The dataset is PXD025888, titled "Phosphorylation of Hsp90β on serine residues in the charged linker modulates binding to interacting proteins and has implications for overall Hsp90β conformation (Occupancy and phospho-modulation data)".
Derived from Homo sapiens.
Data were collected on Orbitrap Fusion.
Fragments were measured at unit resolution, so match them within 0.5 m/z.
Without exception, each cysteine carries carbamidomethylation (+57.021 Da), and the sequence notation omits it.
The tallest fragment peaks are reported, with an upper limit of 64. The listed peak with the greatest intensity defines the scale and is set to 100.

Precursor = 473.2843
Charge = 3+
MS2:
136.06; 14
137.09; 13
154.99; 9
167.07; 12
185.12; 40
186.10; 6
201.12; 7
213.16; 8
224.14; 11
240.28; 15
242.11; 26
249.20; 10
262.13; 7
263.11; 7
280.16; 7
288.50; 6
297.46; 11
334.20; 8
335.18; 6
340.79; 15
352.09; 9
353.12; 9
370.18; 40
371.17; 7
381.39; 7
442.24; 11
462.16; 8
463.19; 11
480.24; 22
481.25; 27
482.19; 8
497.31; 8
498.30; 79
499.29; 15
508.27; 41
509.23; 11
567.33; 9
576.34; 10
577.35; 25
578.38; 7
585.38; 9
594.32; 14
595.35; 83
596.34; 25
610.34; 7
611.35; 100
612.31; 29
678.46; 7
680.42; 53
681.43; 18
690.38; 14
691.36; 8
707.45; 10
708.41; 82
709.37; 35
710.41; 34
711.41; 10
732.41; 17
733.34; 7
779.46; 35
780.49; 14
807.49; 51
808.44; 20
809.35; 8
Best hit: LR[Label:13C(6)15N(4)]LDSIVIQQGR[Label:13C(6)15N(4)]
Probability correct: 99%
Other contenders: nothing close
Modified residues: a heavy SILAC label on R2 and a heavy SILAC label on R12; Precursor mass error: -0.4 ppm; Matched intensity: 64%; Order not shown by the fragments: L1-R2, L3-D4
Assigned peaks:
mz,ion
185.12,y1
242.11,y2
370.18,y3
498.30,y4
611.35,y5
280.16,b2
508.27,b4
595.35,b5
708.41,b6
807.49,b7
167.07,y1-H2O
224.14,y2-H2O
481.25,y4-NH3
594.32,y5-NH3
262.13,b2-H2O
263.11,b2-NH3
577.35,b5-H2O
690.38,b6-H2O
567.33,a5
371.17,y3 isotope
482.19,y4-NH3 isotope
499.29,y4 isotope
509.23,b4 isotope
596.34,b5 isotope
612.31,y5 isotope
709.37,b6 isotope
808.44,b7 isotope